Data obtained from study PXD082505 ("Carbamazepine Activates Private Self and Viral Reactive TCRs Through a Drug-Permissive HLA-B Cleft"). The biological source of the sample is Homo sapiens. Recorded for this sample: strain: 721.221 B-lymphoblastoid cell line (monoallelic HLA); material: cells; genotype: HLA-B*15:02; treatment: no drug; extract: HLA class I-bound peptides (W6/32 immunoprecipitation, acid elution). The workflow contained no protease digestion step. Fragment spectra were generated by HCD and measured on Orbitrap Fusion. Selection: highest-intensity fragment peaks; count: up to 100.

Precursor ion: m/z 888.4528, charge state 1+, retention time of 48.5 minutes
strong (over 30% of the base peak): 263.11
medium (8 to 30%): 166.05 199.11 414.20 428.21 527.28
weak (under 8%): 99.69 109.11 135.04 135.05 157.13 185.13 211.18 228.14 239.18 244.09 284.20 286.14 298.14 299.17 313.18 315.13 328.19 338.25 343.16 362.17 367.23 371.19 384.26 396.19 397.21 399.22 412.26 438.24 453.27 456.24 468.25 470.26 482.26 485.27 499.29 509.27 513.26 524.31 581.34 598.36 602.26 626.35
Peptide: ALVDAGVPM(+15.99)
Match confidence: firm, 99%
Modified residues: oxidation on M9
Mass error: +3.7 ppm
Bonds covered: 7 of 8
Organism: Homo sapiens
Neutral mass: 887.446 Da
Fragment ions: a2 = 157.13; y1 = 166.05; b2 = 185.13; y2-CH4SO = 199.11; internal AGV = 228.14; internal DAG = 244.09; y2 = 263.11; b3 = 284.20; internal LVD = 328.19; internal VDAG = 343.16; y3 = 362.17; b4 = 399.22; b5 = 470.26; a6 = 499.29; b6-H2O = 509.27; b6 = 527.28; a7 = 598.36; b7 = 626.35